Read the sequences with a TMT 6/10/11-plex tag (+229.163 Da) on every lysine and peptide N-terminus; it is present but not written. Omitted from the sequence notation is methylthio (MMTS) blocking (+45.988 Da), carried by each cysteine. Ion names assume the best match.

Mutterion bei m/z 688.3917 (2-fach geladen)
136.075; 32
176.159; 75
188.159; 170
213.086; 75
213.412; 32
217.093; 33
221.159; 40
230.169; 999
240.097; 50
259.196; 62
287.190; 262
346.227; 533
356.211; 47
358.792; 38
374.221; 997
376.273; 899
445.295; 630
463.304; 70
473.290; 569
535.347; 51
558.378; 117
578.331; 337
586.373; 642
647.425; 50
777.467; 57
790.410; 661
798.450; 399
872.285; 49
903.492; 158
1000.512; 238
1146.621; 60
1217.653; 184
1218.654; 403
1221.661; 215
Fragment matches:
y1+ +K: 376.273
y3+ +SD: 578.331
y5+ +PD: 790.410
y6+ +L: 903.492
b1+ +G: 287.190
b2+ +S: 374.221
b3+ +V: 473.290
b4+ +L: 586.373
b6+ +PD: 798.450
b8+ +SD: 1000.512
b2-H2O+: 356.211
a1+: 259.196
a2+: 346.227
a3+: 445.295
a4+: 558.378
PD internal: 213.086
whole tag: 230.169
Call: GSVLPDSDK, probability 99%
Chemical formula: C54[13C]8H104N12[15N]2O20
Precursor error: -5.2 ppm
Intensity explained: 83%
Backbone bonds with an ion: 6 of 8
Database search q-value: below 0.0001
Neutral mass: 1374.769 Da

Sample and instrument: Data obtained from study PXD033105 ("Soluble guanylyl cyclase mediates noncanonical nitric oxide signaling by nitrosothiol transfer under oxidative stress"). Species in the dataset: Mus musculus and Rattus norvegicus. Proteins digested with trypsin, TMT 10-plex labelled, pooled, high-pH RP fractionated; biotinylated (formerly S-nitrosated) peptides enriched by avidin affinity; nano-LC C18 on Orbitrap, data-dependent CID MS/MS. Proteolysis was carried out with trypsin. Instrument = Q Exactive HF.